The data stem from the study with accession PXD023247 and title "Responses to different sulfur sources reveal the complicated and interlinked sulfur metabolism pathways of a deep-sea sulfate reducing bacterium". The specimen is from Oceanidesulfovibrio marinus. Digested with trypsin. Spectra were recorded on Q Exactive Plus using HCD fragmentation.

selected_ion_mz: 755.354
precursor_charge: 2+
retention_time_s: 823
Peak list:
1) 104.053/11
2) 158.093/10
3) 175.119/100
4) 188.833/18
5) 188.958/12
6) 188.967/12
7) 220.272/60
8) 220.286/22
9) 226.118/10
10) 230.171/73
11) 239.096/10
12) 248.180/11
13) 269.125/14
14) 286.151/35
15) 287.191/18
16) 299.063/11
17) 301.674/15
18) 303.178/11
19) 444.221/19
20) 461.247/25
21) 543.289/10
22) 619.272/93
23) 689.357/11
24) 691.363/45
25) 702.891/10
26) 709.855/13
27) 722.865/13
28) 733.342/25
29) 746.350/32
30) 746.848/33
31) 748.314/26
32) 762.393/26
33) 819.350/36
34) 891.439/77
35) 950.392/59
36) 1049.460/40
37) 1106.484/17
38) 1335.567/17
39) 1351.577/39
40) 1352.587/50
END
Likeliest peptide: [+229.1629]-GGC[+57.0215]DEAMVGTQR [almost certain]
Formula: C56[13C]4H101N18[15N]O22S2
Backbone bonds with an ion: 9 of 11
Stretches of unproven order: G2-D4
Marked peaks:
y1	175.12
b4	619.27
y8	891.44
intact tag	230.17
b7	950.39
y6	691.36
b8	1049.46
b6	819.35
y2-NH3	286.15
precursor-NH3++	746.85
precursor-H2O++	746.35
y7	762.39
b5	748.31
y4	461.25
y4-NH3	444.22
b1	287.19
b9	1106.48
imm(M)	104.05
y2	303.18
y5-NH3	543.29
y1-NH3	158.09